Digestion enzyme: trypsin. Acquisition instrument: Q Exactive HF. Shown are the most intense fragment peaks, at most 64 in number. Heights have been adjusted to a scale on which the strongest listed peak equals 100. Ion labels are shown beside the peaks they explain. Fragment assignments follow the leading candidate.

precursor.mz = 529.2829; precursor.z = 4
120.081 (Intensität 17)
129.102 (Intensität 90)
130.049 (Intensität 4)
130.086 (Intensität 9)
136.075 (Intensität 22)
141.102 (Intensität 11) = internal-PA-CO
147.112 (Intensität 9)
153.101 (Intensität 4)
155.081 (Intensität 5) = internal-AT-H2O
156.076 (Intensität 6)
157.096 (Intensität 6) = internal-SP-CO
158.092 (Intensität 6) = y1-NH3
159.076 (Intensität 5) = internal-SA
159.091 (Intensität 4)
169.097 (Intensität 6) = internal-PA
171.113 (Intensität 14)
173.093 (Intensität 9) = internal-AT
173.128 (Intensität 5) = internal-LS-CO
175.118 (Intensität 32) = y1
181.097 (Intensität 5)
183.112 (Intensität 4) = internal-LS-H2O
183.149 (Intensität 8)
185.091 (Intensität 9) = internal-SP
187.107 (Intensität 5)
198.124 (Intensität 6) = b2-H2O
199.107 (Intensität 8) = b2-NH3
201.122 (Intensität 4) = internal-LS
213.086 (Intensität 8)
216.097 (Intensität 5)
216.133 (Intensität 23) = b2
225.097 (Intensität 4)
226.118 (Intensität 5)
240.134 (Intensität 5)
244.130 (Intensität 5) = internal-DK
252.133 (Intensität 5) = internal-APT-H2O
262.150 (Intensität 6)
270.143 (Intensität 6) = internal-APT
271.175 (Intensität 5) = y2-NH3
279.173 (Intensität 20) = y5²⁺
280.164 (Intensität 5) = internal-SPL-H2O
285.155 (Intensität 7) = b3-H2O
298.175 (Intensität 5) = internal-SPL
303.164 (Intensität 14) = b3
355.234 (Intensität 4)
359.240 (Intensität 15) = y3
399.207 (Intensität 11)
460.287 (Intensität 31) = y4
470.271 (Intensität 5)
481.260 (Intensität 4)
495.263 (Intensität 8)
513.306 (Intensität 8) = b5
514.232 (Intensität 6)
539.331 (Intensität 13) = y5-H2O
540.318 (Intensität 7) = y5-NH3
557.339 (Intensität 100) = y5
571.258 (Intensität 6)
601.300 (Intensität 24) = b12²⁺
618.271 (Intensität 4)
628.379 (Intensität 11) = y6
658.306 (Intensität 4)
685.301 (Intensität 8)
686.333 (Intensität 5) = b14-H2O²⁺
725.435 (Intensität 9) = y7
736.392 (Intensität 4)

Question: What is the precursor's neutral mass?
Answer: Computed: 2113.102 Da. Method: (m/z − 1.00728) × 4.

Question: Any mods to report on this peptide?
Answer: No modifications to list.

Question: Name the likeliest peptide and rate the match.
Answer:
* SKSPLSASDKEATSPAPTAIR | 99%